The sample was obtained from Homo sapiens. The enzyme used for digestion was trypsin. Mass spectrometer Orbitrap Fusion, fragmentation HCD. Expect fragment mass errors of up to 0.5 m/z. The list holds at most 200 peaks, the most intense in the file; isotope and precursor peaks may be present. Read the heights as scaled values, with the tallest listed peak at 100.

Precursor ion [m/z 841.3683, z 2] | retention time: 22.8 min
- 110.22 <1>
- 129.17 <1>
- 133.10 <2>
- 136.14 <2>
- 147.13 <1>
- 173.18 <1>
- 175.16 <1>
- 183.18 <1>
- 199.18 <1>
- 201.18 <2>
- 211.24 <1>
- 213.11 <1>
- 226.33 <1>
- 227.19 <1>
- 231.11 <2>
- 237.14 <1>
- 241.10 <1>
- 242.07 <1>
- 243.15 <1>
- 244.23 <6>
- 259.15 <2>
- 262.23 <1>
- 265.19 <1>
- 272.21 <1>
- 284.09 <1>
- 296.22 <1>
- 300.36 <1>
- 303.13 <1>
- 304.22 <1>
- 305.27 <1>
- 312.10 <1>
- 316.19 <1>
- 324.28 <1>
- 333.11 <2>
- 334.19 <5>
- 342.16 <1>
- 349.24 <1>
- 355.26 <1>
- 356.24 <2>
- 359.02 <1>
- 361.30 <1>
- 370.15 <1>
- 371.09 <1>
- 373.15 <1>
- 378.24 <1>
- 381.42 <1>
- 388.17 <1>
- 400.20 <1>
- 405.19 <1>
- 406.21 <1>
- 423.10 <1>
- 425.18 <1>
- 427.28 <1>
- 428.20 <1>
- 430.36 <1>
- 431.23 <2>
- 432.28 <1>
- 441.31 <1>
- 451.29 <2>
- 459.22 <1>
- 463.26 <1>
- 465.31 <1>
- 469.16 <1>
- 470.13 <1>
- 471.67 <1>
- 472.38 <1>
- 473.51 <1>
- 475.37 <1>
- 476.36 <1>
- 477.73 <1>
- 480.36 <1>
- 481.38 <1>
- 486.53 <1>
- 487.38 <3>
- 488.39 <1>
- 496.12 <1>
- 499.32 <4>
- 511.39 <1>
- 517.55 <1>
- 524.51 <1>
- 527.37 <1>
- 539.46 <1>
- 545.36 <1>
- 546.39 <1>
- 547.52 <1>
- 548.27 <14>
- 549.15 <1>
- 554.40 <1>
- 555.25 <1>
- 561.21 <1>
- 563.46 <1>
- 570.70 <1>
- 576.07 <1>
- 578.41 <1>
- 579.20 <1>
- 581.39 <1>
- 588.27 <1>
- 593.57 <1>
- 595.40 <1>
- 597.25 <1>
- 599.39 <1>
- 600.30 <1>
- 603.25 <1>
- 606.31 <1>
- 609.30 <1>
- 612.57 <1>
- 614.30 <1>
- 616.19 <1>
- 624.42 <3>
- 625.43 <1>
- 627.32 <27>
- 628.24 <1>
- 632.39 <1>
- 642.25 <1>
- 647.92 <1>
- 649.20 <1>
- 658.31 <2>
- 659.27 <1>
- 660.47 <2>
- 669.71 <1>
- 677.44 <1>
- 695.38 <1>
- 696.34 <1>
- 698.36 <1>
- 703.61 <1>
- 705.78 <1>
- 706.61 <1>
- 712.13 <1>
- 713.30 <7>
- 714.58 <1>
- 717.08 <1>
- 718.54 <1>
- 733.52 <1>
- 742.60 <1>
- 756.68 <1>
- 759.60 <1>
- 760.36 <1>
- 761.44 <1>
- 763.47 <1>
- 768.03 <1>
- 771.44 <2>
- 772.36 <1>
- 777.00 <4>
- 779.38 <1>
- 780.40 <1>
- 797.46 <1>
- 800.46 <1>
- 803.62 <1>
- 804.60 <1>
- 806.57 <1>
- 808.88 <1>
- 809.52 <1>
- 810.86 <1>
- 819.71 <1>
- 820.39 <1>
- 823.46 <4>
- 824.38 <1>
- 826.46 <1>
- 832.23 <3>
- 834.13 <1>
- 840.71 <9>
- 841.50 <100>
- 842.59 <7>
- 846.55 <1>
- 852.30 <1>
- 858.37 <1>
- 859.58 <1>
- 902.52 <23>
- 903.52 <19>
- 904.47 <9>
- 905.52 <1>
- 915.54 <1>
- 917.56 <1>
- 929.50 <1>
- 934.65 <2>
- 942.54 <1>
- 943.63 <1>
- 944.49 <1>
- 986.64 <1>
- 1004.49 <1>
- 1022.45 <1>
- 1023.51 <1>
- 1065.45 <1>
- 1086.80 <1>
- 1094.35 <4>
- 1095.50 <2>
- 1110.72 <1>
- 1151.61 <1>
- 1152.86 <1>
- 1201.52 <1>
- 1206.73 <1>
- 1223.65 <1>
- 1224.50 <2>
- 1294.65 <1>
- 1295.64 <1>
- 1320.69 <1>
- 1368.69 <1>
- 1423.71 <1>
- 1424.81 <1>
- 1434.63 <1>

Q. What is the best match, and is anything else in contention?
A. EEEAEC[Carbamidomethyl]YFHSRPK
ID confidence: 99%

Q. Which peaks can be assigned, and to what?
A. 147.13: y1, 244.23: y2, 487.38: y4, 624.42: y5, 771.44: y6, 1223.65: y9, 1294.65: y10, 1423.71: y11, 777.00: y12^2+, 259.15: b2, 388.17: b3, 459.22: b4, 588.27: b5, 129.17: y1-H2O, 917.56: y7-NH3, 241.10: b2-H2O, 370.15: b3-H2O, 441.31: b4-H2O, 231.11: a2, 431.23: a4, 832.23: prec-H2O^2+, 110.22: Imm-H, 136.14: Imm-Y, 488.39: y4 M+1, 625.43: y5 M+1, 772.36: y6 M+1, 1295.64: y10 M+1, 1424.81: y11 M+1

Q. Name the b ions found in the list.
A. b2, b3, b4 and b5.

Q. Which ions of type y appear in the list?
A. y1, y2, y4, y5, y6, y9, y10, y11 and y12.

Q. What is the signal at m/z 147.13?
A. The m/z 147.13 peak is y1, meaning the last residue (K), charge 1+.

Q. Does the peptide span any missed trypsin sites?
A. Count: 0.